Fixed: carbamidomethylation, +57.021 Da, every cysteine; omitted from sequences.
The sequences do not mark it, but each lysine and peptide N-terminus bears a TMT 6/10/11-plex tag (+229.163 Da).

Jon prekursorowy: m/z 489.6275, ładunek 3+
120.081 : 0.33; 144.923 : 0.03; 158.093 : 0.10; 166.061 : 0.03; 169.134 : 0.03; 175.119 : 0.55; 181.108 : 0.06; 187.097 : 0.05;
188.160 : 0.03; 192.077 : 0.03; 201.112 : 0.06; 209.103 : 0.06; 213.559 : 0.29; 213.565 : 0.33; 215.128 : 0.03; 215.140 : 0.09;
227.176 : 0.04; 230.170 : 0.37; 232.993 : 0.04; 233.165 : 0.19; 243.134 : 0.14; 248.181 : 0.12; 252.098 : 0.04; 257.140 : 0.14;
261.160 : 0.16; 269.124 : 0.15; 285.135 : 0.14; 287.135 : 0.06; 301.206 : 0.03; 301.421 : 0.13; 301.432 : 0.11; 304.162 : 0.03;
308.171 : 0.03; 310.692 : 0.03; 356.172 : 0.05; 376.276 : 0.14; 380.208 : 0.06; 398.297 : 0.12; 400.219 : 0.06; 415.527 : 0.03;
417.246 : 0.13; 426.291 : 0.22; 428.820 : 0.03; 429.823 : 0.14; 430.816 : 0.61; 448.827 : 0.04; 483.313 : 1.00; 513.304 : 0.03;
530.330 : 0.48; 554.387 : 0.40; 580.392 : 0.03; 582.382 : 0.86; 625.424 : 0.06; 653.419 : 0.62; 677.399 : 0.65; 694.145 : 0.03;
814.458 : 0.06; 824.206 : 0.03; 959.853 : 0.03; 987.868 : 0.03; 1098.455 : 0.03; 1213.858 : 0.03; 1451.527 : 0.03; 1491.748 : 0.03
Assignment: PVGVAHFILER
Probability correct: 99%
Mods: only the fixed ones
Formula: C66[13C]4H112N17[15N]O16
Calculated monoisotopic mass: 1465.8608 Da
Bonds covered: 9 of 10
Taxon: Mus musculus
Observed mass: 1465.861 Da
Cleavage: one end was not made by the enzyme
Matched peaks:
120.081	immonium F
158.093	y1-NH3
175.119	y1
181.108	int. AH-CO
209.103	int. AH
215.140	int. LE-CO
227.176	int. IL
230.170	intact tag
233.165	int. FI-CO
243.134	int. LE
257.140	int. HF-CO
261.160	int. FI
285.135	int. HF
287.135	y2-NH3
304.162	y2
308.171	int. VAH
356.172	int. AHF
398.297	a2
400.219	y3-NH3
417.246	y3
426.291	b2
483.313	b3
513.304	y4-NH3
530.330	y4
554.387	a4
582.382	b4
625.424	a5
653.419	b5
677.399	y5
814.458	y6

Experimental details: The sample under study is from Mus musculus. Sample conditions: run type: fraction series; material: hippocampus; time: 12 months of age; extract: RIPA-insoluble fraction (8 M urea, 2% SDS); tmt mix: wild type and N40K transgenic; fraction: 25. The peptides result from digestion with trypsin. Acquired on Q Exactive HF with HCD.